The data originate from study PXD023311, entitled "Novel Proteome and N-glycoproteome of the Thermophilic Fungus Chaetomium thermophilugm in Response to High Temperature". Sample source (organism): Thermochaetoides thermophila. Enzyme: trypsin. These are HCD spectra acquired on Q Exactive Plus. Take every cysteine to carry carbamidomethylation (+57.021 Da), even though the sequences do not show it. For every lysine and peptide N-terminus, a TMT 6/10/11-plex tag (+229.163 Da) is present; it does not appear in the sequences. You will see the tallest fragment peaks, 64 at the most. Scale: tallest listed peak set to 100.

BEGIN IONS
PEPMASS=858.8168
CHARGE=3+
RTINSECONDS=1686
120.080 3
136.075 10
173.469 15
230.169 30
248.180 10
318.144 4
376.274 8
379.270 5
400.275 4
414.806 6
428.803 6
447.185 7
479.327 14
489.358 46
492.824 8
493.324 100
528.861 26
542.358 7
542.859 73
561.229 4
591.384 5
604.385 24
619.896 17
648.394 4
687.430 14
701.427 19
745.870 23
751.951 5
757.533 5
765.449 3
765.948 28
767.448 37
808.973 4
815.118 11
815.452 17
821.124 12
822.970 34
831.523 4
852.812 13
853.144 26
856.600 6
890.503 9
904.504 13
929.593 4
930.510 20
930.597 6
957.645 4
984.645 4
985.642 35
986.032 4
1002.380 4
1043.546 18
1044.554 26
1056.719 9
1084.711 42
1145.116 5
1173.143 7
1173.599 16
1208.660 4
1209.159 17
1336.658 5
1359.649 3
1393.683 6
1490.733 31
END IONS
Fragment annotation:
mz,ion
489.358,y2
604.385,y3
767.448,y4
930.510,y5
1044.554,y6
1173.599,y7
1336.658,y8
1393.683,y9
1490.733,y10
745.870,y10++
400.275,b2
757.533,b3
379.270,b3++
856.600,b4
428.803,b4++
985.642,b5
493.324,b5++
1084.711,b6
542.859,b6++
591.384,b7++
619.896,b8++
701.427,b9++
765.948,b10++
822.970,b11++
904.504,b12++
986.032,b13++
1043.546,b14++
957.645,a5
1056.719,a6
852.812,parent-H2O+++
853.144,parent-NH3+++
318.144,internal PGY
447.185,internal PGYE
561.229,internal PGYEN
136.075,Y immonium
230.169,tag ion
Shortlist:
1. GLKVEVPGYENYYDKL - secure, 99%
Modified residues: only the fixed ones; Protein: Elongation factor 2 (CTHT_0033570, G0S5T7); Measured neutral mass: 2573.429 Da